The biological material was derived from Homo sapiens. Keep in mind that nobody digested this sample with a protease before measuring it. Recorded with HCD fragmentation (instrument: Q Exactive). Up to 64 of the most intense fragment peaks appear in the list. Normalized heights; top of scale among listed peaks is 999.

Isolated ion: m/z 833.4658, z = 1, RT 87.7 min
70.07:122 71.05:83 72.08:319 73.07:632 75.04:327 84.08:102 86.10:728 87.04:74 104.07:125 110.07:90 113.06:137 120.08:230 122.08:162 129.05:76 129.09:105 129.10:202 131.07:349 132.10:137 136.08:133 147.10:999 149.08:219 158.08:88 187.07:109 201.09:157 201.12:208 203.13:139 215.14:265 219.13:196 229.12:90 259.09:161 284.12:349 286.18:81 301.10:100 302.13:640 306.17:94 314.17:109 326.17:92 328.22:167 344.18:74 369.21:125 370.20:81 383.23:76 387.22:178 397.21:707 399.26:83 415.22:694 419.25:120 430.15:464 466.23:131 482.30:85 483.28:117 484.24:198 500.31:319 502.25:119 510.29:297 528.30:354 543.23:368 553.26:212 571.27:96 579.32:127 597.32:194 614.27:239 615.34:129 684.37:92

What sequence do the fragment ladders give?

With m/z 833.4658 and charge 1+, the precursor has a neutral mass of 832.459 Da.

y series from the C-terminal end, starting value H2O + H+ (19.018):
y1 132.10: +113.08 = L/I
y2 219.13: +87.03 = S
y3 306.17: +87.04 = S
y4 419.25: +113.08 = L/I
Interval from the last y ion to the full peptide (MH+): 414.22 = a gap (residues unknown)

b series from the N-terminal end, starting value H+ (1.007):
b2 201.09: +200.08 = a gap that may be A + E (this step gives no order)
b3 302.13: +101.04 = T
b4 415.22: +113.09 = L/I
b5 528.30: +113.08 = L/I
b6 615.34: +87.04 = S
Delta (MH+ - H2O - last b): 200.12 = a gap that may be L/I + S, or T + V (this step gives no order)

These singly charged ions give only part of the sequence: [200.08]TLLSSL. L is written for L/I.

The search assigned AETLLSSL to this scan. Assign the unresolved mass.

Gap 200.08 -> AE (200.080)
Calculated mass 832.454 Da; observed 832.459 Da.

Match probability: 98%
Peak labels:
86.10 → immonium L/I
132.10 → y1
201.09 → b2
201.12 → y2-H2O
219.13 → y2
302.13 → b3
306.17 → y3
326.17 → internal ETL-H2O
328.22 → internal TLL
344.18 → internal ETL
387.22 → a4
397.21 → b4-H2O
415.22 → b4
419.25 → y4
500.31 → a5
510.29 → b5-H2O
528.30 → b5
597.32 → b6-H2O
615.34 → b6
684.37 → b7-H2O